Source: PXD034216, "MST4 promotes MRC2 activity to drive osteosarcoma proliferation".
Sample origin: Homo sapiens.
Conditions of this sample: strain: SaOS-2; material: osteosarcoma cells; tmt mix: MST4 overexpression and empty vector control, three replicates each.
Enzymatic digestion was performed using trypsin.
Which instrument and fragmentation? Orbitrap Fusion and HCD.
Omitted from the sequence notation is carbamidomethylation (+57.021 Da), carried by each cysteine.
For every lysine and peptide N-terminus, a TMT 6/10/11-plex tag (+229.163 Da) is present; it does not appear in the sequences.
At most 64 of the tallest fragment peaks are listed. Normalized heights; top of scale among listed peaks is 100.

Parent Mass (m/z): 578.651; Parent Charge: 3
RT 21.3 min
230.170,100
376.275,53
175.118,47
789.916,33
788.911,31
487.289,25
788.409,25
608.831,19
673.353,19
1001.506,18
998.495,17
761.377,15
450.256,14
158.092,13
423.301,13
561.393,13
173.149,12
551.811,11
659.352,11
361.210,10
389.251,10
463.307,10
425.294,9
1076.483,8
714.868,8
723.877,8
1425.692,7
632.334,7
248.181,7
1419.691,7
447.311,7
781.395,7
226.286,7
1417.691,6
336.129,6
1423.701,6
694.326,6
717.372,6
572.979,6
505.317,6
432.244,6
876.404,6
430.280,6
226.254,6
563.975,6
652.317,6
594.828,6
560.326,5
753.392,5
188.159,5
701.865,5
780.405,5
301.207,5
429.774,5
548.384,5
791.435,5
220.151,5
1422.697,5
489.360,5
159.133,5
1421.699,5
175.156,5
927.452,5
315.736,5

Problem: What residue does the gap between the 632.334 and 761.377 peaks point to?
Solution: The step is 129.043; glutamate (E) has residue mass 129.043 and matches it.

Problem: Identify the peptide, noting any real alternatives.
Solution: AKAEDENETLR [high]

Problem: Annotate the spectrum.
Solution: {"y1-NH3": 158.092, "y1": 175.118, "whole tag": 230.170, "b1": 301.207, "y3": 389.251, "b4++": 429.774, "b5++": 487.289, "b6++": 551.811, "prec-NH3+++": 572.979, "b7++": 608.831, "y5": 632.334, "b8++": 673.353, "b9-H2O++": 714.868, "y10++": 717.372, "b9++": 723.877, "y6": 761.377, "y7": 876.404, "y9": 1076.483}

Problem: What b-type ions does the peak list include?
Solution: b1, b4, b5, b6, b7, b8 and b9.